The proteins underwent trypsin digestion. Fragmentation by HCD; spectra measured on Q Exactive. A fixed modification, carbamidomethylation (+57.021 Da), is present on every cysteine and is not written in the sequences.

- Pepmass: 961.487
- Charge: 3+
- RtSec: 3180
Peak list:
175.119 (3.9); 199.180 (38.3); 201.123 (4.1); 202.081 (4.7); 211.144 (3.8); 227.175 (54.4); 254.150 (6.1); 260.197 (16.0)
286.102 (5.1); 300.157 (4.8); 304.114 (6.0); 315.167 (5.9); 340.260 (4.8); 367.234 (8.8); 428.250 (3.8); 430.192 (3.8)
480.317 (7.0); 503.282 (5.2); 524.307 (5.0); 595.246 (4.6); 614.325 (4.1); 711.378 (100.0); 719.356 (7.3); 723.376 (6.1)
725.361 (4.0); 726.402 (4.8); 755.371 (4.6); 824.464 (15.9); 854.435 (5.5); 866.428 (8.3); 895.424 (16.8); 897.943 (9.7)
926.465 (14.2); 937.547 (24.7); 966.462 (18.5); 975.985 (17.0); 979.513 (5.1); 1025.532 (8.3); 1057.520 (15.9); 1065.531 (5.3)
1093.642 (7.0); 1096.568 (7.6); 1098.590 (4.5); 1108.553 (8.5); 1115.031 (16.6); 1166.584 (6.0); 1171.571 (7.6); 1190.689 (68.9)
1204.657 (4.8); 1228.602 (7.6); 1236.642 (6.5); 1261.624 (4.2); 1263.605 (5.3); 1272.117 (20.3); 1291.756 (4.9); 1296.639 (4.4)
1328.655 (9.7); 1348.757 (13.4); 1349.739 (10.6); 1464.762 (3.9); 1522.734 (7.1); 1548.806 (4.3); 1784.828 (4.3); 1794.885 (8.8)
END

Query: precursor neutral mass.
2881.439 Da, calculated as (m/z − 1.00728) × 3.

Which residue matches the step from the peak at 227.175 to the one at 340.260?
The distance between the peaks is 113.085, which fits the residue mass of leucine or isoleucine (L/I), 113.084.

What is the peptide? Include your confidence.
LLISNLDYGVSNEDIKELFSEAGDIK [good, 90%]

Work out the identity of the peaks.
199.18 -> a2; 201.12 -> IS internal; 202.08 -> SN internal; 227.18 -> b2; 260.20 -> y2; 315.17 -> ISN internal; 340.26 -> b3; 428.25 -> LISN internal; 430.19 -> SNLD internal; 503.28 -> y5; 524.31 -> b5-NH3; 614.33 -> y6-H2O; 719.36 -> y7; 854.44 -> y15^2; 866.43 -> y8; 897.94 -> y16^2; 975.99 -> y18^2; 979.51 -> y9; 1057.52 -> y19^2; 1108.55 -> y10; 1115.03 -> y20^2; 1171.57 -> y21^2; 1228.60 -> y22^2; 1236.64 -> y11; 1263.61 -> y23-NH3^2; 1272.12 -> y23^2; 1328.66 -> y24^2; 1349.74 -> y12; 1464.76 -> y13; 1794.89 -> y16

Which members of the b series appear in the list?
b2 and b3.

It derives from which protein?
THO complex subunit 4A isoform X1 (LOC107805467, A0A1S4B7U4, Nicotiana tabacum), residues 98 to 123 (other genes whose proteins hold it: 2).